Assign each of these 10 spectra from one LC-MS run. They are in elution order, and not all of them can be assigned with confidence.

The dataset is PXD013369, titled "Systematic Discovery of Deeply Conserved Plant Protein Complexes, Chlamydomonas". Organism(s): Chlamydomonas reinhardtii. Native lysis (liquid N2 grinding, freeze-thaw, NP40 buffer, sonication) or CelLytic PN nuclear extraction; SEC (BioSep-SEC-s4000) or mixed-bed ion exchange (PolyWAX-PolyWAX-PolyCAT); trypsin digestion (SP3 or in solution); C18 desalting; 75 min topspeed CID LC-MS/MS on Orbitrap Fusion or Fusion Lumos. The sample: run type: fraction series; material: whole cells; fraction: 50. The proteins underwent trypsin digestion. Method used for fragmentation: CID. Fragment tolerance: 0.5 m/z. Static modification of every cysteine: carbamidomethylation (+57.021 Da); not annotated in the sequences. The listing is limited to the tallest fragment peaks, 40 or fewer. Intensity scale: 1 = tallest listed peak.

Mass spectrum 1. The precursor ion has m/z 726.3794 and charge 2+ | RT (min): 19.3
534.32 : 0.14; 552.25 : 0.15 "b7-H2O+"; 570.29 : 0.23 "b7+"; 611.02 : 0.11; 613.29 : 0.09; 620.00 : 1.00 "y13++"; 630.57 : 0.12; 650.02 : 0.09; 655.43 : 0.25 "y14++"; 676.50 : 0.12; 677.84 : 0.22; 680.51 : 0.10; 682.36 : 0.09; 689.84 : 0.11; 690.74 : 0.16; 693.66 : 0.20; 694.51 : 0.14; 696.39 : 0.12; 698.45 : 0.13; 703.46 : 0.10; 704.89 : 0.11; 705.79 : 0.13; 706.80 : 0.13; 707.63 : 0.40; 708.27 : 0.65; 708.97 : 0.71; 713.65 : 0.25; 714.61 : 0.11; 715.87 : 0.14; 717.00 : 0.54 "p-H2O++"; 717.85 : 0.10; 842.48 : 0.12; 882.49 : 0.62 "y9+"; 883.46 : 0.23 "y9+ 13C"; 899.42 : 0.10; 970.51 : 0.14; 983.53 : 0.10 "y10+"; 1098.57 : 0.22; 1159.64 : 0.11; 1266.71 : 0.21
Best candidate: AAAPASTPPAAQVN(+0.98)GK [medium, 65%]; alternatively AAAPASTPPAAQ(+0.98)VNGK [very low, 5%]

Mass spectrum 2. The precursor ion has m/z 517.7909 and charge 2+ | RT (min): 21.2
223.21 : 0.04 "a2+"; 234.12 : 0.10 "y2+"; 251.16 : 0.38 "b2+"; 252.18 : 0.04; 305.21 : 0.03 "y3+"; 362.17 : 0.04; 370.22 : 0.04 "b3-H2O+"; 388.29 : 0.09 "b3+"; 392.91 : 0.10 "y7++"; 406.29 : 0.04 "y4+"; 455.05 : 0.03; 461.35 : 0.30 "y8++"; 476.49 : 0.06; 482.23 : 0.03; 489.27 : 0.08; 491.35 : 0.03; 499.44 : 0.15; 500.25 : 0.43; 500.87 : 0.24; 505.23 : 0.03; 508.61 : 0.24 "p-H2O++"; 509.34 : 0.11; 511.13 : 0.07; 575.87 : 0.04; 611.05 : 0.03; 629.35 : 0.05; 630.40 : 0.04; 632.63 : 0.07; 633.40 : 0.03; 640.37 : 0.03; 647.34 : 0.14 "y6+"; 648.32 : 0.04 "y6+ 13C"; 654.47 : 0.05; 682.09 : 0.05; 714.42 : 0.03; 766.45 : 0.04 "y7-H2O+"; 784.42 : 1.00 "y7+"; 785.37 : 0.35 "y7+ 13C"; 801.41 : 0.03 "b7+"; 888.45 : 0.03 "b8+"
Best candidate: LHHQLTASK [high, 99%]
Mods: none
Mass error: +0.4 ppm
Protein match: Fe-assimilating protein 1 (h43, Q9LD42)
Order not shown by the fragments: Q4-L5

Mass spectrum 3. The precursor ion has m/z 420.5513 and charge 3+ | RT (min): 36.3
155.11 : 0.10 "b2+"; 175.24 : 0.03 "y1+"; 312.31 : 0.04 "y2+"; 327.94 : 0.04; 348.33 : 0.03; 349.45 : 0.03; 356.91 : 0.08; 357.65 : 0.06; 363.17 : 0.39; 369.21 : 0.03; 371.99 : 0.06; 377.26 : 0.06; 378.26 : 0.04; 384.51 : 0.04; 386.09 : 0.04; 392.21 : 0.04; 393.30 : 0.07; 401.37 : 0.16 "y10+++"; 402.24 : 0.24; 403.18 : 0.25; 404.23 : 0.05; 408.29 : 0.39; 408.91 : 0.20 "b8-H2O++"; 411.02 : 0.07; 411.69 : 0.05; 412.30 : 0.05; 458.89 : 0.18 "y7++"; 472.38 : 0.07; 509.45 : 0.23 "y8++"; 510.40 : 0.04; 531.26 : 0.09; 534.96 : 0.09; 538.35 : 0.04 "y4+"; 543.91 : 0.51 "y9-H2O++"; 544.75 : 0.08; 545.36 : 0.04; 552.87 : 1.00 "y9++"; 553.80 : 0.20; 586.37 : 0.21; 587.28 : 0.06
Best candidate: GPSTAFCLLHR with an M+1 precursor [high, 99%]
Mods: only the fixed ones
Protein match: Pre-mRNA-splicing factor 38 (CHLRE_03g178300v5, A8IDN7)
Order not shown by the fragments: A5-C7

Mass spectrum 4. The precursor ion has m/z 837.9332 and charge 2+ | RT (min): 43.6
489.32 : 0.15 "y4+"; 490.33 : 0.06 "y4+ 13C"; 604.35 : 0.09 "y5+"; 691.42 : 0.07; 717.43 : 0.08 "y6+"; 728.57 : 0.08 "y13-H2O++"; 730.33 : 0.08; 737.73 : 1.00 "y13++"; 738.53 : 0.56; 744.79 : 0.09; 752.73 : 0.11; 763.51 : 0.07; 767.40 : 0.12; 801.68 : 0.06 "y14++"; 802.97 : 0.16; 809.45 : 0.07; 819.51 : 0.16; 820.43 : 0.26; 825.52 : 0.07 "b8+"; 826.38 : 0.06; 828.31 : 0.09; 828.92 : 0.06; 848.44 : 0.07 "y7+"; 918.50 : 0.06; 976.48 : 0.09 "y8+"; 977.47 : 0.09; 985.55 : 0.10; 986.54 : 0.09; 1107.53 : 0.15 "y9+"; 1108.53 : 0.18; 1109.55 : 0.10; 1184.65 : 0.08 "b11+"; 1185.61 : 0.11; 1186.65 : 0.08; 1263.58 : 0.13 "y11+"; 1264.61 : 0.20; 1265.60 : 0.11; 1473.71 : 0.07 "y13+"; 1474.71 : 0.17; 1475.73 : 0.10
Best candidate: AKPIGVMQMLDQGER with an M+2 precursor [high, 99%]
Mods: none
Protein match: Soluble inorganic pyrophosphatase 2 (ppa2, Q949J1)
Order not shown by the fragments: P3-I4, G5-V6, Q12-R15

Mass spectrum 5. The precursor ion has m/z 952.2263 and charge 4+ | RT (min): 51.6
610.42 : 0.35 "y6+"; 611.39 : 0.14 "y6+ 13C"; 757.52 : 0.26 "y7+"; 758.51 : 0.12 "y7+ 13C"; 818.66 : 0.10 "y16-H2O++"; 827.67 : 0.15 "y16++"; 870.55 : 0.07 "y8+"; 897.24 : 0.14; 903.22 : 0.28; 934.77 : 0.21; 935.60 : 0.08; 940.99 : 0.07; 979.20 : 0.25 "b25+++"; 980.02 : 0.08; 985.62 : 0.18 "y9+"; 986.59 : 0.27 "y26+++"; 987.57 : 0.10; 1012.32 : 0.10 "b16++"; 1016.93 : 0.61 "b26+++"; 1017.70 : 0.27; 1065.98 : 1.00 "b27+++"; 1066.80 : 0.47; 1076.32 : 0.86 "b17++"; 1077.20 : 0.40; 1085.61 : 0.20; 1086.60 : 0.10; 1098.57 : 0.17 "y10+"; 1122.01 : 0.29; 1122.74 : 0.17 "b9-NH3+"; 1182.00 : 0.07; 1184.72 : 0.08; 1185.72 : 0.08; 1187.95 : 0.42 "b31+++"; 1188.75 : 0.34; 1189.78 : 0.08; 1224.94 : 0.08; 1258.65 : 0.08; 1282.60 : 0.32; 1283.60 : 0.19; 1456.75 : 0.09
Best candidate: NRPHIVMQYGFNHWELQPEAGNSLDLFPAPTPK with an M+2 precursor [fairly high, 85%]
Mods: none
Order not shown by the fragments: N1-M7, Q8-L16, P18-S23, P28-T31, P32-K33

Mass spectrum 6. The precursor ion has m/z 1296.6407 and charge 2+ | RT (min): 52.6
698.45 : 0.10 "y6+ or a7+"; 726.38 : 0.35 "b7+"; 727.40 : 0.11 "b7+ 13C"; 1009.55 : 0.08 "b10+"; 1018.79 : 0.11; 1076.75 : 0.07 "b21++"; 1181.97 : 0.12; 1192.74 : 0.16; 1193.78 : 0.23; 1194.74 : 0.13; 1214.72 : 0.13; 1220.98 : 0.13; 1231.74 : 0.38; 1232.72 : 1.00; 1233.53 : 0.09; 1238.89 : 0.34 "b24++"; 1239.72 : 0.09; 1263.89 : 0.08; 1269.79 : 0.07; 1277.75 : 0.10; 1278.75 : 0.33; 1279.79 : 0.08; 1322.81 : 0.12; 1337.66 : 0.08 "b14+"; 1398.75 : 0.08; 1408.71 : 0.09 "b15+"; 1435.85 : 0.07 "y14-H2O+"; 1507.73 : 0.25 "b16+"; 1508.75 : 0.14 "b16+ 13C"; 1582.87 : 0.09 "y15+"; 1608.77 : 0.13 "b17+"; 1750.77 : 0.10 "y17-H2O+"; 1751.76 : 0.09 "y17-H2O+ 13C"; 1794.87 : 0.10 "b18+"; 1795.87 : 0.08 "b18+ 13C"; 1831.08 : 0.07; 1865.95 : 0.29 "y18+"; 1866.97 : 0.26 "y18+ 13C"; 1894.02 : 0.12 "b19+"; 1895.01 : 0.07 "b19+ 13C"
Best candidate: RQEAAAVPADEGAAAVTWVEEPINP with an M+1 precursor [fairly high, 90%]
Mods: none
Protein match: Pyridoxamine 5'-phosphate oxidase Alr4036 family FMN-binding domain-containing protein (CHLRE_02g095100v5, A0A2K3E1W4)
Order not shown by the fragments: R1-V7, P8-D10, E11-A14, P22-N24

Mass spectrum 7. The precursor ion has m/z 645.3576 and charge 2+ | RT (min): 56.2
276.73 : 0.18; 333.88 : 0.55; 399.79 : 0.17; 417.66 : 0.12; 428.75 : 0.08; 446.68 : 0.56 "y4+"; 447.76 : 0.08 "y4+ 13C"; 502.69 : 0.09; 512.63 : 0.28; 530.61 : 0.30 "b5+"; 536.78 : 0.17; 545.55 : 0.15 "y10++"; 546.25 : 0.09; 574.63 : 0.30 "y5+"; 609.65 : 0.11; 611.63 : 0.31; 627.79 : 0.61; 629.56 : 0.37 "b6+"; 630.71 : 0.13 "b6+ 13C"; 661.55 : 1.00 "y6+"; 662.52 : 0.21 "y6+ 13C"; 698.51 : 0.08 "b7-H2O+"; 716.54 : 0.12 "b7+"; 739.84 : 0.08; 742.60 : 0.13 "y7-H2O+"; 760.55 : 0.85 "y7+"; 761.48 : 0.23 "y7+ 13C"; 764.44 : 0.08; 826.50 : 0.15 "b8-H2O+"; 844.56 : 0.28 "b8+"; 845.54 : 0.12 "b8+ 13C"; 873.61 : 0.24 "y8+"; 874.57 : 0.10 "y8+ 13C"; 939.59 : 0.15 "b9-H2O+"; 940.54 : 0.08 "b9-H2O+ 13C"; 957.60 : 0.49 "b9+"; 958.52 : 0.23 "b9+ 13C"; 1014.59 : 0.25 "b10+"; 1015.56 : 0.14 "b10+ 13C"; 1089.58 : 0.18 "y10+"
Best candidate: SLSEIVSQIGTR [high, 99%]
Mods: none
Mass error: +1.5 ppm
Protein match: superoxide dismutase (MSD3, A8J3M8)
Order not shown by the fragments: S1-L2, S3-E4, T11-R12

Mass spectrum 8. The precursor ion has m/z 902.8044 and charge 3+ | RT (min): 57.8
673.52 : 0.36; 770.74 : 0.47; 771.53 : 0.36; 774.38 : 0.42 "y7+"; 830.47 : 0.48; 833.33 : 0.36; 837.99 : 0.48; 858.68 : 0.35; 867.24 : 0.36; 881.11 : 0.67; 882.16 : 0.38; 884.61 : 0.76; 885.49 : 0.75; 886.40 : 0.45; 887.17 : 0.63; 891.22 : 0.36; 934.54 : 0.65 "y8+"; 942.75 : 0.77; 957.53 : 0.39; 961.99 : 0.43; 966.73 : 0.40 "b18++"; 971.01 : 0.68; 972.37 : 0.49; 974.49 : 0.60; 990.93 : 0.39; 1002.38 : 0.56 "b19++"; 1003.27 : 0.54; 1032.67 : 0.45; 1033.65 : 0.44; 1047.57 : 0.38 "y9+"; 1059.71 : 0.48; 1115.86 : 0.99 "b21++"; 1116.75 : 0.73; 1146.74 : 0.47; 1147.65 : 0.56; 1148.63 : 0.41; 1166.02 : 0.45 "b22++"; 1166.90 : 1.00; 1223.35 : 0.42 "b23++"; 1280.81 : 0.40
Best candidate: KGLVPEAYPVLDYAAALCANLTNNK with an M+1 precursor [fairly high, 90%]
Mods: only the fixed ones
Protein match: Elongation factor 3 (CHLRE_04g222700v5, A8ISZ1)
Order not shown by the fragments: K1-A16, N20-L21, N24-K25

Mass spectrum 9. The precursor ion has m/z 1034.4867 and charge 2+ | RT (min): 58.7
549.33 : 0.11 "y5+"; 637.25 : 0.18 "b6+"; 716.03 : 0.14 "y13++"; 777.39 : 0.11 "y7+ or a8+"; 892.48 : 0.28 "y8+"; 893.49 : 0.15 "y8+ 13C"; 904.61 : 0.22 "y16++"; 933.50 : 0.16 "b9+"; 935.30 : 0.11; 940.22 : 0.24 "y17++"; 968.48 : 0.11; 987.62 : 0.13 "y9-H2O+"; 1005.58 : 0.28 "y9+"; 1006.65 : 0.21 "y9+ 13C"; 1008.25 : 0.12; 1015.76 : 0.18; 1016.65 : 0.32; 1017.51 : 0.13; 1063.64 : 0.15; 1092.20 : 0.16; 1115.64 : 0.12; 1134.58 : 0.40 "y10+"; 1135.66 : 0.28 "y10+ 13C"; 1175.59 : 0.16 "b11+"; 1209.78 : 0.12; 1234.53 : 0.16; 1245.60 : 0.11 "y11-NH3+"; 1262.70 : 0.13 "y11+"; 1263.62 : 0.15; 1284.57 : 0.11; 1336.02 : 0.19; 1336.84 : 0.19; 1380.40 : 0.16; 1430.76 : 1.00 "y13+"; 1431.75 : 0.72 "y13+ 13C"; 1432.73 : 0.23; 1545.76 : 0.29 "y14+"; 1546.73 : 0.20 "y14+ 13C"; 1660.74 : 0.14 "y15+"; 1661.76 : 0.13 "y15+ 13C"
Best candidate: TSAFDDPAQEIDDLTGMIK with an M+1 precursor [high, 99%]
Mods: none
Protein match: Uncharacterized protein (CHLRE_16g692050v5, A8JBG7)
Order not shown by the fragments: T1-S2, P7-A8, D12-L14, T15-K19

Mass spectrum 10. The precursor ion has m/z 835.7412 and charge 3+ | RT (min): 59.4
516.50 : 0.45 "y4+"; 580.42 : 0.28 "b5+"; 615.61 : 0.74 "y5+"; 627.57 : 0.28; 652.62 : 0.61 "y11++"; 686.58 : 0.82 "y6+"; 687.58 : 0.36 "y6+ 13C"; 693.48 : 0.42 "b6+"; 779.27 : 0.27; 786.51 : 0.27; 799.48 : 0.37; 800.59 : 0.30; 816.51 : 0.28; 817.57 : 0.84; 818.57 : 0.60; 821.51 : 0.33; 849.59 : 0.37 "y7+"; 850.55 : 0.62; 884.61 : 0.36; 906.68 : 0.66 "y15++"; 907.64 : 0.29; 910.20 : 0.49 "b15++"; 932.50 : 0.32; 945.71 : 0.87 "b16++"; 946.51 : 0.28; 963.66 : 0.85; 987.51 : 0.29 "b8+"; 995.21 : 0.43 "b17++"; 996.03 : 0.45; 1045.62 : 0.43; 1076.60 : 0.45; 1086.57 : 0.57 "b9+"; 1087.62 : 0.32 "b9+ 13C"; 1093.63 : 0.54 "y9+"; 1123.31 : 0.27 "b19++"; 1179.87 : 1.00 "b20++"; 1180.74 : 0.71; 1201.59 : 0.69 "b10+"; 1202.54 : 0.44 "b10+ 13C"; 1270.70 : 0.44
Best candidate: MGYEVLFM(+15.99)VDPIDEYAVQQLK with an M+1 precursor [fairly high, 95%]
Mods: oxidation on M8
Protein match: Histidine kinase/HSP90-like ATPase domain-containing protein (CHLRE_09g386750v5, A8J1U1)
Order not shown by the fragments: M1-V5, F7-M8, P11-I12, D13-E14